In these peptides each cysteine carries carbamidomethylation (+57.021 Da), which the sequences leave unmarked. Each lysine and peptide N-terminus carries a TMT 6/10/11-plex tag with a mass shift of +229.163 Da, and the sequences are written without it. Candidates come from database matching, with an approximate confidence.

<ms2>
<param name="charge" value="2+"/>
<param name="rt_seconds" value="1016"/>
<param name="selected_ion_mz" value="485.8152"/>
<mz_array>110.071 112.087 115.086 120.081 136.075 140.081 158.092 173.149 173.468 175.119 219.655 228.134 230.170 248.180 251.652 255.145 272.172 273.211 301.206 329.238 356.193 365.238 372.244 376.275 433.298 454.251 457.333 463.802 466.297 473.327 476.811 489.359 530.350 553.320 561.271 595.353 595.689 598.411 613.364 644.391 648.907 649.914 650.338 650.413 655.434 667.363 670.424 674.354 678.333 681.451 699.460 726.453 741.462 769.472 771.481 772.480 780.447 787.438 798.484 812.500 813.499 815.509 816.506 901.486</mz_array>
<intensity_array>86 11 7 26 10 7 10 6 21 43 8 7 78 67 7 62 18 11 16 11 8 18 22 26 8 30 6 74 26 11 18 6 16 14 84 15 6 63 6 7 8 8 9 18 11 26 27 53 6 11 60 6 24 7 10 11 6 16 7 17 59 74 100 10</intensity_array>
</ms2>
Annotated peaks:
| m/z | ion |
|---|---|
| 175.119 | y1 |
| 272.172 | y2 |
| 670.424 | y6 |
| 301.206 | b1 |
| 372.244 | b2 |
| 598.411 | b4 |
| 699.460 | b5 |
| 158.092 | y1-NH3 |
| 255.145 | y2-NH3 |
| 356.193 | y3-NH3 |
| 681.451 | b5-H2O |
| 273.211 | a1 |
| 457.333 | a3 |
| 476.811 | precursor-H2O++ |
| 112.087 | immonium R-NH3 |
| 230.170 | whole tag |
First choice: AALLTPR, probability 95%
PTMs: only the fixed ones
Chemical formula: C41[13C]4H80N11[15N]O11
Precursor mass error: -1.6 ppm
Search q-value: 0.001
Protein match: Fatty acid hydroxylase domain-containing protein (CTHT_0070010, G0SHH2)
Organism: Chaetomium thermophilum
Neutral mass: 969.616 Da

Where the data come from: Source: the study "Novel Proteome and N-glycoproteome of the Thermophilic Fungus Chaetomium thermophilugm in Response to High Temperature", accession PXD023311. Sample organism: Thermochaetoides thermophila. Experimental condition: strain: CGMCC 3.17990; material: mycelium; medium: CCM medium; time: 3 days growth; temperature: 30, 50 and 55 °C mixed in one TMT set; fraction: 15. The proteins had been digested by trypsin. These are HCD spectra acquired on Q Exactive Plus.